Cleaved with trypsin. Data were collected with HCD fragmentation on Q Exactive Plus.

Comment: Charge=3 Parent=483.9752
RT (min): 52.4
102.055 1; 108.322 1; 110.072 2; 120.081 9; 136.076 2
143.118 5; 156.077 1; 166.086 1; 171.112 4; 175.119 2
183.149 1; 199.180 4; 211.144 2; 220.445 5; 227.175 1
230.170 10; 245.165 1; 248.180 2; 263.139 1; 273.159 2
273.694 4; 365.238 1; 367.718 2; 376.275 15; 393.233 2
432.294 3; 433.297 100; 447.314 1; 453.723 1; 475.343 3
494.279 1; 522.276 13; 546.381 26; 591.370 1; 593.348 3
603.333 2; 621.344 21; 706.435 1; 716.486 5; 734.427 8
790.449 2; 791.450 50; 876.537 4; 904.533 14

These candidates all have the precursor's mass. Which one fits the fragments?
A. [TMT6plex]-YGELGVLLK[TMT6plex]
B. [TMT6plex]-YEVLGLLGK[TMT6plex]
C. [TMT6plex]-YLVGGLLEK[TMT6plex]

B; [TMT6plex]-YEVLGLLGK[TMT6plex].

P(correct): 0.99
Fragment ions: 102.055: E immonium; 136.076: Y immonium; 143.118: int. LG-28; 171.112: int. LG; 199.180: int. LL-28; 227.175: int. LL; 230.170: whole tag; 273.694: y3(2+); 365.238: a1; 376.275: y1; 393.233: b1; 433.297: y2; 494.279: a2; 522.276: b2; 546.381: y3; 593.348: a3; 603.333: b3-18; 621.344: b3; 706.435: a4; 716.486: y5; 734.427: b4; 791.450: b5; 876.537: a6; 904.533: b6